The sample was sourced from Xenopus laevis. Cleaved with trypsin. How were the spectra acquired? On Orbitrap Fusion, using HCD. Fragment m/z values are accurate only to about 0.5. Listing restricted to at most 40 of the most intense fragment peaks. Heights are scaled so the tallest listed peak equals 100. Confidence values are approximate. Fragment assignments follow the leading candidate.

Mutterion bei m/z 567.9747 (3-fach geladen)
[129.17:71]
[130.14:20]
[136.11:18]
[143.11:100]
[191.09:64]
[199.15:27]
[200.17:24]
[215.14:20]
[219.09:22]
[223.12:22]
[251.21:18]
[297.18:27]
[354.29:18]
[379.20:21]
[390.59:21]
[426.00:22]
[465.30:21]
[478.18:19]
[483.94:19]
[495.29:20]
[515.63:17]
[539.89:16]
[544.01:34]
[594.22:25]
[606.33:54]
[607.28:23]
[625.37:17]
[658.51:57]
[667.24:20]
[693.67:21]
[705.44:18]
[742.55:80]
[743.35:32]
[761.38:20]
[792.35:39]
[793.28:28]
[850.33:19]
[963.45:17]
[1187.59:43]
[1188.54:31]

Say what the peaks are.
y(3) at 379.20, y(4) at 478.18, y(5) at 606.33, y(6) at 705.44, y(7) at 792.35, y(11) at 1187.59, y(11)^2 at 594.22, y(12)^2 at 658.51, y(14)^2 at 742.55, y(14)^3 at 495.29, b(2) at 219.09, y(2)-17 at 215.14, b(11)-18^2 at 539.89, a(2) at 191.09, y(5) isotope at 607.28, y(11) isotope at 1188.54

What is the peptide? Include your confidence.
SMPAKGPLQSVQVFGR - confident

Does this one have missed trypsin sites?
1, after K5.